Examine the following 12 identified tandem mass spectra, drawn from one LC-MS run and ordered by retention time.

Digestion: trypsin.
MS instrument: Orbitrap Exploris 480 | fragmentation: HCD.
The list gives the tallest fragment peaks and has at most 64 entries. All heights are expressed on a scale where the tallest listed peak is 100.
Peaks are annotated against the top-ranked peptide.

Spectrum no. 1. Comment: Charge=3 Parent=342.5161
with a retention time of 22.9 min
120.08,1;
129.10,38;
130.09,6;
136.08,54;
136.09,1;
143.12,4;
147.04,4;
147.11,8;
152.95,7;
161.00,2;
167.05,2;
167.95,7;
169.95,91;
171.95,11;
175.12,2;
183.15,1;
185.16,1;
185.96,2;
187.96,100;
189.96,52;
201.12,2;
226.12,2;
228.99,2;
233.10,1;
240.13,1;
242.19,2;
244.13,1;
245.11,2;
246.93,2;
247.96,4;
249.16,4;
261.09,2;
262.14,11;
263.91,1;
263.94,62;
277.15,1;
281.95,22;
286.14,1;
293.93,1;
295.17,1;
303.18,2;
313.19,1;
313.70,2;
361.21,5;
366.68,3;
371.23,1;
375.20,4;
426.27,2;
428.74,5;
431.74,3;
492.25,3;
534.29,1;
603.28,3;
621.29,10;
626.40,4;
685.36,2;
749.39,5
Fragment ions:
  147.11 y(1) +K
  262.14 y(2) +D
  361.21 y(3) +V
  492.25 y(4) +M
  621.29 y(5) +E
  749.39 y(6) +K
  375.20 y(6)(2+)
  431.74 y(7)(2+) +L
  277.15 b(2) +YL
  534.29 b(4) +KE
  129.10 y(1)-18
  130.09 y(1)-17
  244.13 y(2)-18
  245.11 y(2)-17
  603.28 y(5)-18
  366.68 y(6)-17(2+)
  249.16 a(2)
  136.08 Imm-Y
Best match: YLKEMVDK
ID confidence: firm, 99%
Modifications: none

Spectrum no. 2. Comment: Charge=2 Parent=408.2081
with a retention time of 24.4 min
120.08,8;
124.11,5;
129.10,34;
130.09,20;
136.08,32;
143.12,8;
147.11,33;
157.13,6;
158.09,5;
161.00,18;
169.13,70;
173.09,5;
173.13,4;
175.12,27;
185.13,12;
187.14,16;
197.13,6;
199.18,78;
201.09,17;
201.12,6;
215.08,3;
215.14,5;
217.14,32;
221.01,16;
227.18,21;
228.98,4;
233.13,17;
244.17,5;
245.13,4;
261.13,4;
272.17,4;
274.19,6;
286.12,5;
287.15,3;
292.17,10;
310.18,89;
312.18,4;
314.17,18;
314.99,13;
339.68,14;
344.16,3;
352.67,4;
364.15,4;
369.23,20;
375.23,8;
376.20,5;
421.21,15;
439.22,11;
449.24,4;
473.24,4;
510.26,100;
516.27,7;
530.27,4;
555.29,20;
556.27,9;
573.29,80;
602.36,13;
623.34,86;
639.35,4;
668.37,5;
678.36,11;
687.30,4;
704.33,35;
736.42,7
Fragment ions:
  175.12 y(1) +R
  272.17 y(2) +P
  369.23 y(3) +P
  555.29 y(5) +GE
  668.37 y(6) +L
  261.13 b(2) +M[+15.9949]L
  158.09 y(1)-17
  197.13 b(2)-64
  233.13 a(2)
Best match: M[+15.9949]LGEPPR
ID confidence: good, 90%
Modifications: oxidation on M1

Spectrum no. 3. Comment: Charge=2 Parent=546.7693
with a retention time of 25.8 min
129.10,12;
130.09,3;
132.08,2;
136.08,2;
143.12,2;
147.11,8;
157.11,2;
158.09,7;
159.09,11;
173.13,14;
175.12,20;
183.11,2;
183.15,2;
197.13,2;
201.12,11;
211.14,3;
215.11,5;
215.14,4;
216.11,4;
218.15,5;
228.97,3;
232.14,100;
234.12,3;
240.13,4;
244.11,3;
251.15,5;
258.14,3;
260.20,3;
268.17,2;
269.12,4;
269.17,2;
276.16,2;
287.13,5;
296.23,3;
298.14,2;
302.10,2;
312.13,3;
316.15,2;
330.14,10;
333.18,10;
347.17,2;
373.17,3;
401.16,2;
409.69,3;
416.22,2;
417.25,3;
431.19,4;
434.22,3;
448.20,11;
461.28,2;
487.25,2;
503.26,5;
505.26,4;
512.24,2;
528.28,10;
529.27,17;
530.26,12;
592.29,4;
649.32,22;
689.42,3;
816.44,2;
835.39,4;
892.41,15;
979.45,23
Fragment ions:
  147.11 y(1) +K
  218.15 y(2) +A
  434.22 y(4) +SE
  505.26 y(5) +A
  592.29 y(6) +S
  649.32 y(7) +G
  835.39 y(8) +W
  892.41 y(9) +G
  979.45 y(10) +S
  201.12 b(2) +IS
  258.14 b(3) +G
  129.10 y(1)-18
  130.09 y(1)-17
  487.25 y(5)-18
  409.69 y(8)-17(2+)
  183.11 b(2)-18
  240.13 b(3)-18
  173.13 a(2)
  159.09 Imm-W
Best match: ISGWGSASEAK
ID confidence: firm, 99%
Modifications: none

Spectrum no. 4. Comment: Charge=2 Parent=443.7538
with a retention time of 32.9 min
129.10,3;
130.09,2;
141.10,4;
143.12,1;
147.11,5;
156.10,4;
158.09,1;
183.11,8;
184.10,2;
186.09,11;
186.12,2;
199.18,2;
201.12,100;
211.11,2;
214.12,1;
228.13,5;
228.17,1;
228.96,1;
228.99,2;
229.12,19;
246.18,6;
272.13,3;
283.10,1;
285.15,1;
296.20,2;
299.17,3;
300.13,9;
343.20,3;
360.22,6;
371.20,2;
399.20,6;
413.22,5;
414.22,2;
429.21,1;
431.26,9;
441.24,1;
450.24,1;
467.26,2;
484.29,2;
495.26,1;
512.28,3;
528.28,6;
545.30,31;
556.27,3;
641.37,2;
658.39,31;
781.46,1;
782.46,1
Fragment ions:
  147.11 y(1) +K
  246.18 y(2) +V
  360.22 y(3) +N
  431.26 y(4) +A
  545.30 y(5) +N
  658.39 y(6) +I
  229.12 b(2) +DL
  129.10 y(1)-18
  130.09 y(1)-17
  343.20 y(3)-17
  528.28 y(5)-17
  641.37 y(6)-17
  211.11 b(2)-18
  201.12 a(2)
  158.09 NA-28 internal
  186.09 NA internal
  186.12 NV-28 internal
  214.12 NV internal
  228.13 IN internal
  285.15 ANV internal
  299.17 INA internal
  300.13 NAN internal
  399.20 NANV internal
  413.22 INAN internal
Best match: DLINANVK
ID confidence: firm, 99%
Modifications: none

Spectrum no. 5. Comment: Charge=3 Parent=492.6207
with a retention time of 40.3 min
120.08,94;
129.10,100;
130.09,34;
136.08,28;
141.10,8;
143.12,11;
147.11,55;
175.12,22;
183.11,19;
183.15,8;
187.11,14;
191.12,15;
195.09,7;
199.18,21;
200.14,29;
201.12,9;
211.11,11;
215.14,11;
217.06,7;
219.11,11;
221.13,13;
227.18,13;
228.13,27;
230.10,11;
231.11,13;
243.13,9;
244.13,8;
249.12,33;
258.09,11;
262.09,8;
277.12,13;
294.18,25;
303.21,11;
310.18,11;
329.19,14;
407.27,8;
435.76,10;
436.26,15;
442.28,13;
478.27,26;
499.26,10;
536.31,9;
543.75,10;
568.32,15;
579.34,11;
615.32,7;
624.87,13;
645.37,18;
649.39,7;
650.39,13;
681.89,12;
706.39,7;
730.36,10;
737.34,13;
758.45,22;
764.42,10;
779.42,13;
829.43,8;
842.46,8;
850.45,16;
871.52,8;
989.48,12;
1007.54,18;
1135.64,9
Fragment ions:
  147.11 y(1) +K
  294.18 y(2) +F
  407.27 y(3) +L
  536.31 y(4) +E
  649.39 y(5) +L
  764.42 y(6) +D
  1007.54 y(8) +DK
  1135.64 y(9) +K
  568.32 y(9)(2+)
  624.87 y(10)(2+) +I
  681.89 y(11)(2+) +N
  228.13 b(2) +LN
  129.10 y(1)-18
  130.09 y(1)-17
  211.11 b(2)-17
  200.14 a(2)
  120.08 Imm-F
Best match: LNIKDKDLELFK
ID confidence: firm, 99%
Modifications: none

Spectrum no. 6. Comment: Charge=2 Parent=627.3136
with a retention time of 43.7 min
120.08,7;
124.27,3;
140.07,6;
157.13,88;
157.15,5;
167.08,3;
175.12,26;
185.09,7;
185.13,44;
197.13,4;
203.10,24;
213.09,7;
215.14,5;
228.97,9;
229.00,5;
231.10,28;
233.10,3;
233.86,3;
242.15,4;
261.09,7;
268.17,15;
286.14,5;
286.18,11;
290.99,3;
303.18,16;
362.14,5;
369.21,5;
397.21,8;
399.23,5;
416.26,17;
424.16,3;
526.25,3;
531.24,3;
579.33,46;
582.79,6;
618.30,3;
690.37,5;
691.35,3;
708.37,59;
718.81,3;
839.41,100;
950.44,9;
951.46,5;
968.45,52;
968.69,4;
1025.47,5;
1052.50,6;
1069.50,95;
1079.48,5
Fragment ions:
  175.12 y(1) +R
  303.18 y(2) +Q
  416.26 y(3) +L
  579.33 y(4) +Y
  708.37 y(5) +E
  839.41 y(6) +M
  968.45 y(7) +E
  1069.50 y(8) +T
  185.13 b(2) +AL
  286.18 b(3) +T
  951.46 b(8)
  399.23 y(3)-17
  690.37 y(5)-18
  691.35 y(5)-17
  950.44 y(7)-18
  526.25 y(8)-18(2+)
  582.79 y(9)-18(2+)
  268.17 b(3)-18
  397.21 b(4)-18
  157.13 a(2)
  618.30 parent-18(2+)
  197.13 LT-18 internal
  203.10 TE-28 internal
  213.09 TE-18 internal
  215.14 LT internal
  231.10 TE internal
  233.10 EM-28 internal
  242.15 LQ internal
  261.09 EM internal
  362.14 TEM internal
  424.16 MEY internal
Best match: ALTEMEYLQR
ID confidence: firm, 99%
Modifications: none

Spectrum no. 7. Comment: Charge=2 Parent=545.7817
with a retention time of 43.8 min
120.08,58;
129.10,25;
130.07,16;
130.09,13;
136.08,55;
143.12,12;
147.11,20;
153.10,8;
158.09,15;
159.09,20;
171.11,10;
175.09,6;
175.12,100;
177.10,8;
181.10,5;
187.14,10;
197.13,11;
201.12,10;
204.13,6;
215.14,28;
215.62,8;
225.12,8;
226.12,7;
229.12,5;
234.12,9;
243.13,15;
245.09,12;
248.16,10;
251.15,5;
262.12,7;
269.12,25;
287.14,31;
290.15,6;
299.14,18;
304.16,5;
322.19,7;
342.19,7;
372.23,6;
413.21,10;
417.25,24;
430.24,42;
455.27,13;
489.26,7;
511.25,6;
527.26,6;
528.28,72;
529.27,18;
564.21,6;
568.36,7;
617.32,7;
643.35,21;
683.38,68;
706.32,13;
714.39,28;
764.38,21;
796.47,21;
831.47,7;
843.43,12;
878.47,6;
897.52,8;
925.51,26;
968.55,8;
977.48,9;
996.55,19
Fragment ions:
  175.12 y(1) +R
  290.15 y(2) +D
  706.32 y(6)
  977.48 y(9) +GTL
  171.11 b(2) +IG
  158.09 y(1)-17
  153.10 b(2)-18
  143.12 a(2)
Best match: IGTLGMIDDR
ID confidence: firm, 99%
Modifications: none

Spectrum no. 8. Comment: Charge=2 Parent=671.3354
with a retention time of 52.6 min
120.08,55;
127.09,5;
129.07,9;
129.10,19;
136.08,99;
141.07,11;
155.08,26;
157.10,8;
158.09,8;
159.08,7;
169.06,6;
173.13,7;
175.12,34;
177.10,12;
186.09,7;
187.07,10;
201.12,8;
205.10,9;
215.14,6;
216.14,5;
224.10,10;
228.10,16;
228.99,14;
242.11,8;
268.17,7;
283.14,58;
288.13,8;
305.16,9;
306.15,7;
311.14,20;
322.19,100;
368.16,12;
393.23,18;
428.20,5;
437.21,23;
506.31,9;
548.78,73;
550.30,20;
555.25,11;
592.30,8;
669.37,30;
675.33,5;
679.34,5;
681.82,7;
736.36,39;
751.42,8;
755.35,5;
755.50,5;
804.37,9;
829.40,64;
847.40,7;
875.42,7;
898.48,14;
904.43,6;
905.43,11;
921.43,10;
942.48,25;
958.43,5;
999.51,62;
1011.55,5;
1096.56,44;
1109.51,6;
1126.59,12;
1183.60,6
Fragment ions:
  175.12 y(1) +R
  322.19 y(2) +F
  393.23 y(3) +A
  506.31 y(4) +I
  669.37 y(5) +Y
  829.40 y(6) +C[+57.0215]
  942.48 y(7) +L
  999.51 y(8) +G
  1096.56 y(9) +P
  548.78 y(9)(2+)
  1183.60 y(10) +S
  592.30 y(10)(2+)
  159.08 b(2) +AS
  158.09 y(1)-17
  305.16 y(2)-17
  141.07 b(2)-18
  228.10 b(3)-18
  127.09 PG-28 internal
  155.08 PG internal
  224.10 SPG-18 internal
  242.11 SPG internal
  268.17 PGL internal
  428.20 PGLC[+57.0215] internal
  120.08 Imm-F
  136.08 Imm-Y
Best match: ASSPGLC[+57.0215]YIAFR
ID confidence: firm, 99%
Modifications: carbamidomethylation on C7

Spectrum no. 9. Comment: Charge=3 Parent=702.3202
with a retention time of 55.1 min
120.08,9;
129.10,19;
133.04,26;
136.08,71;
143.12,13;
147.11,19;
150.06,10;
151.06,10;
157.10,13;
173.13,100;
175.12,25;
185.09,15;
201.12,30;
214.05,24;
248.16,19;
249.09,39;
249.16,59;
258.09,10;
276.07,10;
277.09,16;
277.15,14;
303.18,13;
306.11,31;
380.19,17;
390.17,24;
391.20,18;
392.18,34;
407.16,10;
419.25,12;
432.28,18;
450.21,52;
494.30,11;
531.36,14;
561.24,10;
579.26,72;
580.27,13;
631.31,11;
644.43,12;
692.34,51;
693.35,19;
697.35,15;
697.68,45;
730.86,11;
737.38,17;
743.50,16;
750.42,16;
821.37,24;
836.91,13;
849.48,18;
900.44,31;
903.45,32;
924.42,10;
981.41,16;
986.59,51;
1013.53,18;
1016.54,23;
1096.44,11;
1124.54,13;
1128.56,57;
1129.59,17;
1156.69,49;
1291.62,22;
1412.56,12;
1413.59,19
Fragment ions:
  175.12 y(1) +R
  450.21 y(4) +GSM
  579.26 y(5) +E
  692.34 y(6) +I
  821.37 y(7) +E
  981.41 y(8) +C[+57.0215]
  1096.44 y(9) +D
  1412.56 y(12) +GVC[+57.0215]
  201.12 b(2) +SI
  750.42 b(7)
  849.48 b(8) +V
  1124.54 b(10) +C[+57.0215]D
  1413.59 b(12) +C[+57.0215]E
  561.24 y(5)-18
  173.13 a(2)
  380.19 LEH internal
  133.04 Imm-C(cam)
Best match: SILEHLGVC[+57.0215]DC[+57.0215]EIEGSMR
ID confidence: firm, 99%
Modifications: carbamidomethylation on C9 and carbamidomethylation on C11
Likely interfering peptide: IYDLYNEYIAK/2 at m/z 702.86, with y(1) 147.11, b(2) 277.15, b(3) 392.18, y(4) 494.30, y(6) 737.38, y(7) 900.44, y(8) 1013.53, y(9) 1128.56, y(10) 1291.62

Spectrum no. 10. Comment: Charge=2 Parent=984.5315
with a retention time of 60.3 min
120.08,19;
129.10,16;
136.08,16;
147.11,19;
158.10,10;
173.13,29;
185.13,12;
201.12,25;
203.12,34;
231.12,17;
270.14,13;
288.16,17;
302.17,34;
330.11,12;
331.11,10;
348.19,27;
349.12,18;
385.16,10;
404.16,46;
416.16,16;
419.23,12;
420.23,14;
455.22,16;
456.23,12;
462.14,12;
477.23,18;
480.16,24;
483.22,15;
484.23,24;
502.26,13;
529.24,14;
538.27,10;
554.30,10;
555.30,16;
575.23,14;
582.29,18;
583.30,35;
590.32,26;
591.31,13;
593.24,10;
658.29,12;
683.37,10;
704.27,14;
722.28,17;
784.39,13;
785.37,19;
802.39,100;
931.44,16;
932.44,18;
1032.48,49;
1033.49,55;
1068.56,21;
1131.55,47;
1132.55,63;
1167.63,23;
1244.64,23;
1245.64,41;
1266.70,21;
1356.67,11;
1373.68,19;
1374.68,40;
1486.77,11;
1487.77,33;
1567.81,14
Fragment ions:
  147.11 y(1) +K
  1068.56 y(9)
  1167.63 y(10) +V
  1266.70 y(11) +V
  1567.81 y(14) +SDV
  201.12 b(2) +SI
  288.16 b(3) +S
  129.10 y(1)-18
  270.14 b(3)-18
  173.13 a(2)
  136.08 Imm-Y
Best match: SISLSDVVVSDTIYKDVK
ID confidence: good, 90%
Modifications: none
Likely interfering peptide: SGM[+15.9949]GMLEIVTEPDLENSK/2 at m/z 983.46, with y(3) 348.19, b(4) 349.12, y(4) 477.23, b(5) 480.16, y(5) 590.32, b(6) 593.24, y(7) 802.39, y(8) 931.44, y(9) 1032.48, y(10) 1131.55, y(11) 1244.64, y(12) 1373.68, y(13) 1486.77

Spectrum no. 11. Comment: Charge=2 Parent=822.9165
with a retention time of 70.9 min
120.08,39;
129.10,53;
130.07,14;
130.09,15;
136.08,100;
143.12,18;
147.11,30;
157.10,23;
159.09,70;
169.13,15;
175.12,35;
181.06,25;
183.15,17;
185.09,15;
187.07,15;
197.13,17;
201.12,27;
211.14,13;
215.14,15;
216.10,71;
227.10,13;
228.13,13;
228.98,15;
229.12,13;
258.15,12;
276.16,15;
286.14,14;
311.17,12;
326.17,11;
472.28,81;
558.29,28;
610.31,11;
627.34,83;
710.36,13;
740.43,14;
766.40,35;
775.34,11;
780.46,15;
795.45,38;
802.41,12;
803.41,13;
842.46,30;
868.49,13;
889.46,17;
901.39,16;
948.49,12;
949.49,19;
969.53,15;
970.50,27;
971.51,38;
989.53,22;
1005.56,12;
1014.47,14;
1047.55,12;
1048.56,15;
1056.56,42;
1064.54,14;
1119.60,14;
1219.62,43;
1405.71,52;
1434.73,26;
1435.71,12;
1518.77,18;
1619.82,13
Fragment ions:
  147.11 y(1) +K
  276.16 y(2) +E
  472.28 y(4) +PV
  842.46 y(8)
  989.53 y(9) +F
  286.14 b(3) +GDL
  129.10 y(1)-18
  130.09 y(1)-17
  258.15 a(3)
  326.17 DLP internal
  120.08 Imm-F
  159.09 Imm-W
Best match: GDLPSWFGEAIPVEK
ID confidence: good, 90%
Modifications: none

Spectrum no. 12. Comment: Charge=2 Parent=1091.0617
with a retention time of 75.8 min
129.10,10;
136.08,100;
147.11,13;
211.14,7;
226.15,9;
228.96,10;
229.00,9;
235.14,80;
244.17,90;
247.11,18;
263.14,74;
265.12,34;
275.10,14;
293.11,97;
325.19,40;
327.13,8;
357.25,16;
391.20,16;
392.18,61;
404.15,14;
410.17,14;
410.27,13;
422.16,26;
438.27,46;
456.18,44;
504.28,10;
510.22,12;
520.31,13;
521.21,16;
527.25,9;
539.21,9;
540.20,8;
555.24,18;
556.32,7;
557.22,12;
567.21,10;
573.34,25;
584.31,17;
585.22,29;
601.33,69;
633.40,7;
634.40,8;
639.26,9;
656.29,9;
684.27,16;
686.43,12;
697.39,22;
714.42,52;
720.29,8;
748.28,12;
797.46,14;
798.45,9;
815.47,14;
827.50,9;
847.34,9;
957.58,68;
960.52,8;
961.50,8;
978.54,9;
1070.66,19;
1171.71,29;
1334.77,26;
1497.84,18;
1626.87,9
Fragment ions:
  147.11 y(1) +K
  244.17 y(2) +P
  357.25 y(3) +I
  520.31 y(4) +Y
  633.40 y(5) +L
  957.58 y(8) +PLN
  1070.66 y(9) +L
  1171.71 y(10) +T
  1334.77 y(11) +Y
  1497.84 y(12) +Y
  1626.87 y(13) +E
  263.14 b(2) +VY
  392.18 b(3) +E
  555.24 b(4) +Y
  847.34 b(6) +EY
  129.10 y(1)-18
  226.15 y(2)-18
  235.14 a(2)
  527.25 a(4)
  211.14 LP internal
  247.11 YT-18 internal
  265.12 YT internal
  275.10 YE-18 internal
  293.11 YE internal
  325.19 PLN internal
  327.13 YY internal
  391.20 NLY internal
  404.15 EYE-18 internal
  422.16 EYE internal
  438.27 LPLN internal
  456.18 YEY internal
  504.28 LNLY internal
  557.22 EYYT internal
  585.22 YEYE internal
  601.33 PLNLY internal
  714.42 PLNLYI internal
  136.08 Imm-Y
Best match: VYEYEYYTLPLNLYIPK
ID confidence: firm, 99%
Modifications: none